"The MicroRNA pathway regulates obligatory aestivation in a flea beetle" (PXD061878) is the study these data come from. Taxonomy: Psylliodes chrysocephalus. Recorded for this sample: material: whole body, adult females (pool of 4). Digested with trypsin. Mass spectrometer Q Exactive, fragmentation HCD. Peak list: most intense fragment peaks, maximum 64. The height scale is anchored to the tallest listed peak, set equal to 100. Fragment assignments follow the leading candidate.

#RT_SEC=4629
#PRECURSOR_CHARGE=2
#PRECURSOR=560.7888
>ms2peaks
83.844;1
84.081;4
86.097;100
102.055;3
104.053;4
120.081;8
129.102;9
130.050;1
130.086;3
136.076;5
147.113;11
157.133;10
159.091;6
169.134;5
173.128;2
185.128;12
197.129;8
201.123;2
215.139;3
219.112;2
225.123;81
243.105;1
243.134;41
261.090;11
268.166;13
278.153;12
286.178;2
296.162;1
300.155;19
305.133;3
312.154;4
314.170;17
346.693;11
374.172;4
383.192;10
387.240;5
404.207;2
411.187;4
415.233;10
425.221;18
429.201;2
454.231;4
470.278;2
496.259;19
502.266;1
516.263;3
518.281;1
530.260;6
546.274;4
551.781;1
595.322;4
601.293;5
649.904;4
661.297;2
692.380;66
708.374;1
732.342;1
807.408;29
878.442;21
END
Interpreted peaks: 147.113 y1 +K; 278.153 y2 +M; 425.221 y3 +F; 496.259 y4 +A; 595.322 y5 +V; 692.380 y6 +P; 346.693 y6++; 807.408 y7 +D; 404.207 y7++; 878.442 y8 +A; 130.050 b1 +(+42.01)-S; 243.134 b2 +L; 314.170 b3 +A; 429.201 b4 +D; 129.102 y1-H2O; 130.086 y1-NH3; 225.123 b2-H2O; 296.162 b3-H2O; 411.187 b4-H2O; 102.055 a1; 215.139 a2; 286.178 a3; 551.781 prec-H2O++; 157.133 internal-LA-CO; 169.134 internal-PV-CO; 185.128 internal-LA; 197.129 internal-PV; 219.112 internal-AF; 268.166 internal-PVA; 300.155 internal-LAD; 312.154 internal-DPV; 383.192 internal-ADPV; 415.233 internal-PVAF; 546.274 internal-PVAFM; 84.081 immonium K-NH3; 86.097 immonium L/I; 104.053 immonium M; 120.081 immonium F
Plausible peptides:
1) (+42.01)-SLADPVAFMK (99%)
Modified residues: acetylation on the N-terminus
Chemical formula: C51H81N11O15S
Monoisotopic mass: 1119.5634 Da
Backbone bonds with an ion: 9 of 9
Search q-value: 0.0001
Protein match: ADP/ATP translocase (PSYICH_LOCUS1589, A0A9P0G7R3)
Taxon: Psylliodes chrysocephalus
Order not fixed by the main ion series: none